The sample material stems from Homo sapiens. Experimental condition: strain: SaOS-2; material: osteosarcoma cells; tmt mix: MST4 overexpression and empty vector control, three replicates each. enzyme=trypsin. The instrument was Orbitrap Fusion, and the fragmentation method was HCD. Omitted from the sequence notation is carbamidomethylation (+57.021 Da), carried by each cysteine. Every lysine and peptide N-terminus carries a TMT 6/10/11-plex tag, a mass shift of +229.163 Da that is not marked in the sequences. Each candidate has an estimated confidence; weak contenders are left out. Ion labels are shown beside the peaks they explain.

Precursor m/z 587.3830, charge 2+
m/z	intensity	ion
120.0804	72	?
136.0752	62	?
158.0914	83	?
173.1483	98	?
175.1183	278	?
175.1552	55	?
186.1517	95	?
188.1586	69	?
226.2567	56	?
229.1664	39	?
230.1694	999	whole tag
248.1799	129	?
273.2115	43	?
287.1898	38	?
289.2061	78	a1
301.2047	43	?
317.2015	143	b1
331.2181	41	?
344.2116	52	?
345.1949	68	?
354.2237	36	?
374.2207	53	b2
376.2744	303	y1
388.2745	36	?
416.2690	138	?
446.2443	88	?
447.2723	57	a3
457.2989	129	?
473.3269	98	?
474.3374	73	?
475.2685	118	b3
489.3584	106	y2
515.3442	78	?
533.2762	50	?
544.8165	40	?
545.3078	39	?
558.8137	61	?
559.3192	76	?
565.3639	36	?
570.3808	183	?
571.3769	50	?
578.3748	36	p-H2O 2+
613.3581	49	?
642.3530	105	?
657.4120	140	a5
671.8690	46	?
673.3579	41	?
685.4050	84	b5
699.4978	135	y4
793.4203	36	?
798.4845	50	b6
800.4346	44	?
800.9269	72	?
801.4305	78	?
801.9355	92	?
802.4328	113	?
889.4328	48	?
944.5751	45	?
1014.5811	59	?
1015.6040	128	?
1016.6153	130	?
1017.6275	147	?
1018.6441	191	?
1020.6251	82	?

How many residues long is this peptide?
The peptide is 7 residues long.

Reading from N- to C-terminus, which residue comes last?
The residue is lysine (K).

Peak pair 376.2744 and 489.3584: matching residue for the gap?
The gap is 113.0840, which matches leucine or isoleucine (L/I), residue mass 113.0841.

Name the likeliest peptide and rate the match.
* SGTPILK | 90%

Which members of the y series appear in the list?
y1, y2 and y4.

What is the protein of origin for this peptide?
Serine/threonine-protein kinase 35 (STK35, Q8TDR2), residues 372 to 378.